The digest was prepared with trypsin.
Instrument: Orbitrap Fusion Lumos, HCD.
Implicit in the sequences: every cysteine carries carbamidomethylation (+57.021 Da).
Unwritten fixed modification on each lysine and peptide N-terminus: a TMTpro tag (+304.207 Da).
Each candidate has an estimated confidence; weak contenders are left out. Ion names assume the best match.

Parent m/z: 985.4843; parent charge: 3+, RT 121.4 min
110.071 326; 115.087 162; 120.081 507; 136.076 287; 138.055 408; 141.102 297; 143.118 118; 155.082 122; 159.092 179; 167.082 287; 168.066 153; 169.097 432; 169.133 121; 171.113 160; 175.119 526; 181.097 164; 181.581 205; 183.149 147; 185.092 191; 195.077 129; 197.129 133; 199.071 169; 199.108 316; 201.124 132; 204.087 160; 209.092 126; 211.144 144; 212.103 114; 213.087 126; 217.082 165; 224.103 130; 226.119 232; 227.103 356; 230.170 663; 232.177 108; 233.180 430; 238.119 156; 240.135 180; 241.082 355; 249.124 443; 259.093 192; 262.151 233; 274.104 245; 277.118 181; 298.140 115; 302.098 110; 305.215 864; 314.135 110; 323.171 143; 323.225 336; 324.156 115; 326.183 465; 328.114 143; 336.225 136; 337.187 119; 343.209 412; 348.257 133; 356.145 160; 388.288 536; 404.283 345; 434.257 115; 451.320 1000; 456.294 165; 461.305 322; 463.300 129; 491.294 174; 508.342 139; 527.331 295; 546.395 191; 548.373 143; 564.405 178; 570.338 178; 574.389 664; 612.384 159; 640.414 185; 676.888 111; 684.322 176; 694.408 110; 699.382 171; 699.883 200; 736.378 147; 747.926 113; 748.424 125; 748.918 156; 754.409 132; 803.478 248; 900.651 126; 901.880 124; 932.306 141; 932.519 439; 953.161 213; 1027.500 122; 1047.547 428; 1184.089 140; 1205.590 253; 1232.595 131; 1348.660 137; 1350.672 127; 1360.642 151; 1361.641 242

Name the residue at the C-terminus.
Arginine, written R.

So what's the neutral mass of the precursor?
Computed: 2953.431 Da. Method: (m/z − 1.00728) × 3.

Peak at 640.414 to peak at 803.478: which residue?
Measured gap 163.064 versus residue mass 163.063: a match to tyrosine (Y).

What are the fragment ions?
175.119 = y1 +R, 343.209 = y3 +PA, 456.294 = y4 +L, 527.331 = y5 +A, 640.414 = y6 +L, 803.478 = y7 +Y, 932.519 = y8 +E, 1047.547 = y9 +D, 491.294 = b1 +W, 570.338 = b4^2 +KSE, 699.382 = b6^2 +EE, 748.918 = b7^2 +V, 326.183 = y3-17, 1360.642 = y12-98, 1027.500 = b12-98^2, 463.300 = a1, 136.076 = Imm-Y, 159.092 = Imm-W, 305.215 = intact tag, 699.883 = b6^2 M+1, 1361.641 = y12-98 M+1

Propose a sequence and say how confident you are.
WKSEEEVES(ph)DDEYLALPAR (prob. 99%)

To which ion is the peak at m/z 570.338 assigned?
For m/z 570.338, the assignment is b4^2: the first 4 residues (WKSE), charge 2+.